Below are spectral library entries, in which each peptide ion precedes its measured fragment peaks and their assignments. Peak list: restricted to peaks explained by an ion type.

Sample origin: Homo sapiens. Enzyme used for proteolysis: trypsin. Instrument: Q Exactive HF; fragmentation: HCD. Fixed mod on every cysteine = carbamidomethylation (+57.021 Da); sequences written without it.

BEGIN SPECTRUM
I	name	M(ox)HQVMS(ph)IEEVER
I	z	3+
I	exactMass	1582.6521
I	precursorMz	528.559
# Product m/z  rel. int. %  annotation
175.119  35  y1
285.102  14  b2
304.162  19  y2
403.230  34  y3
413.160  17  b3
477.712  8  b8-H3PO4 2+
487.734  6  y8-H3PO4 2+
512.229  39  b4
514.262  9  y4-H2O
532.273  70  y4
542.235  6  b9-H3PO4 2+
643.269  10  b5
643.305  24  y5-H2O
661.316  100  y5
712.292  18  b6-H3PO4
825.375  11  b7-H3PO4
843.421  6  y7-H3PO4
954.420  7  b8-H3PO4
END SPECTRUM
Confidence in the match: 99%

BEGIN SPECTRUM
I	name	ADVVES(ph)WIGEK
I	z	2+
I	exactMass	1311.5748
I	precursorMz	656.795
# Product m/z  rel. int. %  annotation
129.103  26  y1-H2O
130.087  24  y1-NH3
147.113  48  y1
159.077  13  a2
187.072  24  b2
258.145  18  a3
286.140  89  b3
333.177  47  y3
385.208  11  b4
446.262  14  y4
632.341  9  y5
701.362  28  y6-H3PO4
799.339  24  y6
830.405  100  y7-H3PO4
910.371  17  y7-H2O
928.382  17  y7
929.474  49  y8-H3PO4
1027.451  34  y8
1028.539  13  y9-H3PO4
1126.520  12  y9
END SPECTRUM
Confidence in the match: 99%

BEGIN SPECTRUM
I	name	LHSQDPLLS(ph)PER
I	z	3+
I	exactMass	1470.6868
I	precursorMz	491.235
# Product m/z  rel. int. %  annotation
251.151  35  b2
401.215  24  y3
470.236  40  y4-H3PO4
563.258  29  b5-H2O
568.214  28  y4
581.268  68  b5
583.320  100  y5-H3PO4
678.320  28  b6
681.297  30  y5
793.454  26  y7-H3PO4
END SPECTRUM
Confidence in the match: 99%